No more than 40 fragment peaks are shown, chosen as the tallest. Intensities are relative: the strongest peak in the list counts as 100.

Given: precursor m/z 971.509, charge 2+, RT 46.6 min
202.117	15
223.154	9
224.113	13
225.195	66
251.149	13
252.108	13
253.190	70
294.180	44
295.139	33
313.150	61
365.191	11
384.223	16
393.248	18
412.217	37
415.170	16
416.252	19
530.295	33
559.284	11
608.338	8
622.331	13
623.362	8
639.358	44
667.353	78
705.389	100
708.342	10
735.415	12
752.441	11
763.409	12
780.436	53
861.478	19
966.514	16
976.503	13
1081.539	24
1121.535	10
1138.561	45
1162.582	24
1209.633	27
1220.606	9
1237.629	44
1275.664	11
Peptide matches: {"[+26.0157]-ILYNHLWDGVPSQVFK": "high"}
PTMs: an acetaldehyde adduct on the N-terminus | Calculated mass: 1941.0149 Da | Share of listed intensity explained: 93% | Source protein: Aconitate hydratase A (Fjoh_1952, A5FII8) | Residues: 47-62 | Observed mass: 1941.003 Da | Order not shown by the fragments: I1-L2, S12-Q13, F15-K16
Peak identities:
223.154	int(HL-CO)
224.113	int(NH-CO)
225.195	a2
251.149	int(HL)
252.108	int(NH)
253.190	b2
294.180	y2
295.139	int(PSQ-H2O)
313.150	int(PSQ)
365.191	int(NHL)
393.248	y3
412.217	int(VPSQ)
415.170	int(YNH)
416.252	b3
530.295	b4
559.284	int(PSQVF)
608.338	y5
639.358	a5
667.353	b5
705.389	y6
752.441	a6
763.409	b6-NH3
780.436	b6
861.478	y8
966.514	b7
976.503	y9
1081.539	b8
1121.535	b9-NH3
1138.561	b9
1162.582	y10
1209.633	a10
1220.606	b10-NH3
1237.629	b10
1275.664	y11

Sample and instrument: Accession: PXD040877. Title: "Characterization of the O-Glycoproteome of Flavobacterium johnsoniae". Species: Flavobacterium johnsoniae UW101. The sample: strain: UW101; material: soluble fraction; extract: SDS-PAGE gel bands, trypsin digest. Digestion protease: trypsin. The mass spectrometer was Orbitrap Fusion Lumos.